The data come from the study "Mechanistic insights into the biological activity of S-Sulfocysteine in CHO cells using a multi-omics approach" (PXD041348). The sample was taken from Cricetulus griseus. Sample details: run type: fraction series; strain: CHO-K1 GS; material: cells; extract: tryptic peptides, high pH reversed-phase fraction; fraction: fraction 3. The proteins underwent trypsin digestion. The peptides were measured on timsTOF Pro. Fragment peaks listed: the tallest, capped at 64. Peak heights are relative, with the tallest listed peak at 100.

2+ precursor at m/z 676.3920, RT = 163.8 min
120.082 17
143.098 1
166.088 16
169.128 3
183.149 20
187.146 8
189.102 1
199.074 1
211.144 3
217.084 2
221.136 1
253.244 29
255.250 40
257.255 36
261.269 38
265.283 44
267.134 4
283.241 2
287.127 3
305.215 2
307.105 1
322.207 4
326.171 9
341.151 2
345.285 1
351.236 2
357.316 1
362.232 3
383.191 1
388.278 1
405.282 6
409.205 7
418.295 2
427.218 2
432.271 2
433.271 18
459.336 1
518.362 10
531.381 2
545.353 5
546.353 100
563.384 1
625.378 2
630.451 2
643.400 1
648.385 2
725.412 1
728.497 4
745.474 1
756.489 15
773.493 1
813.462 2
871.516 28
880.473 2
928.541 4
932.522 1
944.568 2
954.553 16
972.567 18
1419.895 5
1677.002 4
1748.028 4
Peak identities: 166.088 [y1 +F] | 267.134 [y2 +T] | 362.232 [b1 +[TMTpro]-G] | 433.271 [b2 +A] | 546.353 [b3 +L] | 643.400 [b4 +P] | 756.489 [b5 +L] | 871.516 [b6 +D] | 972.567 [b7 +T] | 954.553 [b7-H2O] | 405.282 [a2] | 518.362 [a3] | 728.497 [a5] | 944.568 [a7] | 183.149 [int LP-CO] | 211.144 [int LP] | 326.171 [int PLD] | 427.218 [int PLDT] | 120.082 [immonium F] | 305.215 [tag ion]
Rank 1: [TMTpro]-GALPLDTITF (confidence 0.99)
Modifications: a TMTpro tag on the N-terminus | Elemental formula: C57[13C]7H103N11[15N]2O18 | Calculated monoisotopic mass: 1350.7720 Da | Bond coverage: 9 of 9 | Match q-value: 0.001 | Protein: Endoplasmic reticulum resident protein 29 (Erp29, G3H284) | Order not shown by the fragments: none